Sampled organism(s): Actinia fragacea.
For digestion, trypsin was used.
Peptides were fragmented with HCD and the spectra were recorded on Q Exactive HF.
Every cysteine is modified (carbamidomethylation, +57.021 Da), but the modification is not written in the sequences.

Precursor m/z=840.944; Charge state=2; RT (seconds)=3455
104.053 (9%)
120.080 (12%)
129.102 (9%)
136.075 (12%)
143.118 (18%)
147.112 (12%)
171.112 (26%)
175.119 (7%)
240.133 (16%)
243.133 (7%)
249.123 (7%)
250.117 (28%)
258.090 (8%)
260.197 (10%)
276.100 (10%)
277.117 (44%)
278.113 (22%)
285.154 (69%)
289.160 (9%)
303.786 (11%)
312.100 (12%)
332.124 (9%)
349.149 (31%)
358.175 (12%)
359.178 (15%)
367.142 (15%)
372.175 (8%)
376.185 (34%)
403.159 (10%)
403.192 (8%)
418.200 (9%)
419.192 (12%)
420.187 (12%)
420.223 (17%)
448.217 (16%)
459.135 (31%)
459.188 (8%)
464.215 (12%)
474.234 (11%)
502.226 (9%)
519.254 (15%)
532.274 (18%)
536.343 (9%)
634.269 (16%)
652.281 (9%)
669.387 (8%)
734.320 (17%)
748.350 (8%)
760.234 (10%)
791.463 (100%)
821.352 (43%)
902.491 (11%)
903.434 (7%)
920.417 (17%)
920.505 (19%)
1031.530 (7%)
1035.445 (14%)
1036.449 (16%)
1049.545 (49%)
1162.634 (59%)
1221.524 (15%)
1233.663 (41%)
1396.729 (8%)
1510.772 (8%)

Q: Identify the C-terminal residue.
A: Lysine, i.e. K.

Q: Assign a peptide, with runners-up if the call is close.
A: AVNYALEEPGTYILK (99%)

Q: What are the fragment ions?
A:
ion	m/z
y1-18	129.102
imm Y	136.075
a2	143.118
y1	147.112
b2	171.112
internal LE	243.133
internal NY-28	250.117
y2	260.197
internal NY	278.113
b3	285.154
internal NYA	349.149
internal LEE	372.175
internal PGTY	419.192
a4	420.223
b4	448.217
b5-17	502.226
b5	519.254
internal PGTYI	532.274
y4	536.343
y7	791.463
y8-18	902.491
y8	920.505
y9-18	1031.530
y9	1049.545
y10	1162.634
y11	1233.663
y12	1396.729
y13	1510.772

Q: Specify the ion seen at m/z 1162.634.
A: The peak at m/z 1162.634 belongs to y10, i.e. the last 10 residues (LEEPGTYILK), charge 1+.

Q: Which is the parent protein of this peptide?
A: Filamin-A-like (LOC116305872, A0A6P8IWE9, Actinia tenebrosa), residues 2892 to 2906.